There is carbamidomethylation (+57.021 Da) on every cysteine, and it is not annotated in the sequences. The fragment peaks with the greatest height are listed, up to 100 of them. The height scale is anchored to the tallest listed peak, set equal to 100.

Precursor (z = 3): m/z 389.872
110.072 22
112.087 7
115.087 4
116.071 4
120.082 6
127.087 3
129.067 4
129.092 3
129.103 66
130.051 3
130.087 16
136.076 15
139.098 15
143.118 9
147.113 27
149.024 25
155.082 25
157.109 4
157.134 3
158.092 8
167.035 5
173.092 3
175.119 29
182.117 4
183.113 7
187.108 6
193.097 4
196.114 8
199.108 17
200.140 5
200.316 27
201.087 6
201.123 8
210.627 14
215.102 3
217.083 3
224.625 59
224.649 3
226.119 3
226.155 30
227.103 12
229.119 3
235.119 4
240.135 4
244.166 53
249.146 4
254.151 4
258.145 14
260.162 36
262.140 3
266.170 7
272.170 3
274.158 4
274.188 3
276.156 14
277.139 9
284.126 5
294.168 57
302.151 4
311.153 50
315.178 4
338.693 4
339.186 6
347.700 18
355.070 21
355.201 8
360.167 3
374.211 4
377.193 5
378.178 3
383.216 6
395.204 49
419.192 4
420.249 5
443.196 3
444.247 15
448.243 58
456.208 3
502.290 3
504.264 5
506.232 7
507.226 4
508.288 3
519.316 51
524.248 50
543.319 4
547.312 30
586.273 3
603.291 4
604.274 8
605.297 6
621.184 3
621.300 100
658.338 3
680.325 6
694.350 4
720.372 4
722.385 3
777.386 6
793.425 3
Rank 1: RHPGVPEGYR
Confidence: high
Other candidates: nothing close
Mods: none
Explained intensity: 57%
Neutral mass: 1166.594 Da
Order taken from the database: R1-H2, G8-Y9
Peak labels: H immonium at 110.072; R-NH3 immonium at 112.087; internal PG-CO at 127.087; Y immonium at 136.076; internal PG at 155.082; y1-H2O at 157.109; y1-NH3 at 158.092; y1 at 175.119; b3-H2O^2 at 187.108; b3^2 at 196.114; internal PE-CO at 199.108; b4^2 at 224.625; internal PE at 227.103; internal HP at 235.119; internal PGV at 254.151; a2 at 266.170; b5^2 at 274.158; b2-H2O at 276.156; b2-NH3 at 277.139; internal PEG at 284.126; b2 at 294.168; y5-H2O^2 at 302.151; y5^2 at 311.153; y3-H2O at 377.193; y3-NH3 at 378.178; y3 at 395.204; a4 at 420.249; b4 at 448.243; y4-H2O at 506.232; y4-NH3 at 507.226; a5 at 519.316; y4 at 524.248; b5 at 547.312; y5-H2O at 603.291; y5-NH3 at 604.274; y5 at 621.300; y6 at 720.372; y7 at 777.386

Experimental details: The biological source of the sample is Tenebrio molitor. Experimental condition: material: ovary; time: 1 days post-eclosion. Cleaved with trypsin. MS/MS on Q Exactive HF, fragmentation by HCD.